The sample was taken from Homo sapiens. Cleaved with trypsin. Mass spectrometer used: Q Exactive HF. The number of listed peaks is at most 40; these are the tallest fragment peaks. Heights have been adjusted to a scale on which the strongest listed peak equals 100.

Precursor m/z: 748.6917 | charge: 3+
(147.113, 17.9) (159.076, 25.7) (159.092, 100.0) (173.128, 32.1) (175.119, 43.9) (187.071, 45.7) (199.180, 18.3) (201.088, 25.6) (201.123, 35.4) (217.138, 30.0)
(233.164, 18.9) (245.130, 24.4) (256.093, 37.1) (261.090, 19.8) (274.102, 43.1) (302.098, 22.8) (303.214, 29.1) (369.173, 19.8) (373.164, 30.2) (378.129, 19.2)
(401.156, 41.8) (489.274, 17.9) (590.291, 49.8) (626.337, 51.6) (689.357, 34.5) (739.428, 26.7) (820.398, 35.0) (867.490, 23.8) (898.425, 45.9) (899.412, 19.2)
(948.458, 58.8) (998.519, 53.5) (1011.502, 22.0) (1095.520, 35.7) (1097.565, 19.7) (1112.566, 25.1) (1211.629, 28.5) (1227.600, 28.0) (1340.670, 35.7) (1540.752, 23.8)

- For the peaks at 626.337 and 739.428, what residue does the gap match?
  The peaks are 113.091 apart, matching leucine or isoleucine (L/I) with residue mass 113.084.

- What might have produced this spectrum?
  GESLMEWAENVMQIHADRK 0.99

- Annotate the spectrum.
  147.113 -> y1, 303.214 -> y2, 489.274 -> y4, 626.337 -> y5, 739.428 -> y6, 998.519 -> y8, 1211.629 -> y10, 1340.670 -> y11, 187.071 -> b2, 274.102 -> b3, 256.093 -> b3-H2O, 369.173 -> b4-H2O, 159.076 -> a2, 173.128 -> SL-CO internal, 201.088 -> AE internal, 201.123 -> SL internal, 217.138 -> LM-CO internal, 245.130 -> LM internal, 261.090 -> ME internal, 159.092 -> immonium W

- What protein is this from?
  E3 ubiquitin-protein ligase HECTD1 (HECTD1, Q9ULT8), residues 2138 to 2156.

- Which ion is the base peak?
  The peak at m/z 159.092 is assigned to immonium W, which represents the immonium ion of tryptophan.

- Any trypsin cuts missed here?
  Cleavage did not occur after R18; the total is 1.